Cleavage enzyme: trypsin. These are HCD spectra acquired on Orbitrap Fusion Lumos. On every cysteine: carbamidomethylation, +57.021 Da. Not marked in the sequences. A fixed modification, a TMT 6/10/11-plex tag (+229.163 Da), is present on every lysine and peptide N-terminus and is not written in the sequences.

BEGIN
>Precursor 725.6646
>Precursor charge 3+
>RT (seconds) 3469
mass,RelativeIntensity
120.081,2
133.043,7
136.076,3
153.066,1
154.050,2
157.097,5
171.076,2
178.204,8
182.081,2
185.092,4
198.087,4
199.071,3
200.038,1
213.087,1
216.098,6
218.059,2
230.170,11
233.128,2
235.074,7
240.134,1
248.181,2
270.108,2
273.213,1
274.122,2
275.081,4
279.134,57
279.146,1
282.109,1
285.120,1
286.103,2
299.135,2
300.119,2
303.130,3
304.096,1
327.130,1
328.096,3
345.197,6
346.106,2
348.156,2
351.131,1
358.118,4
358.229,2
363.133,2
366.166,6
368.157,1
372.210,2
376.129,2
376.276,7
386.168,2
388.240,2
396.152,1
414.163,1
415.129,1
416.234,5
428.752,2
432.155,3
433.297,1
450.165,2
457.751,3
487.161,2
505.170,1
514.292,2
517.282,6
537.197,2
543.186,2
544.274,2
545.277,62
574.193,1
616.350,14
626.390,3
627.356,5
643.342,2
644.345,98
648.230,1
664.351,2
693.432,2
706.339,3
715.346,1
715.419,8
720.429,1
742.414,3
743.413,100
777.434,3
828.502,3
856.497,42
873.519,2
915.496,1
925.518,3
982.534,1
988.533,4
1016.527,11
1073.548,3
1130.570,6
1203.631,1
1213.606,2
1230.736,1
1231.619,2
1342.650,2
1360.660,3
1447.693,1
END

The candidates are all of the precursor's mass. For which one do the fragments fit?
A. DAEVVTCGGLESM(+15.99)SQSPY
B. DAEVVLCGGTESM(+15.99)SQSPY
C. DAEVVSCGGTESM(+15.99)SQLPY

Candidate B, DAEVVLCGGTESM(+15.99)SQSPY.

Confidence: 0.99
Fragment matches: imm(C(cam)) 133.043, imm(Y) 136.076, internal SP-CO 157.097, y1 182.081, internal SP 185.092, internal SQ-H2O 198.087, internal SQ 216.098, internal CG 218.059, whole tag 230.170, internal SM(+15.99) 235.074, internal LC 274.122, internal CGG 275.081, y2 279.134, internal SQS-H2O 285.120, internal SQS 303.130, b1 345.197, y3-H2O 348.156, internal M(+15.99)SQ 363.133, y3 366.166, internal CGGT 376.129, a2 388.240, b2 416.234, internal SM(+15.99)SQ 450.165, a3 517.282, b3 545.277, a4 616.350, b4 644.345, a5 715.419, b5 743.413, a6 828.502, b6 856.497, a7 988.533, b7 1016.527, b8 1073.548, b9 1130.570, a10 1203.631, b10-H2O 1213.606, b10 1231.619, b11-H2O 1342.650, b11 1360.660, b12 1447.693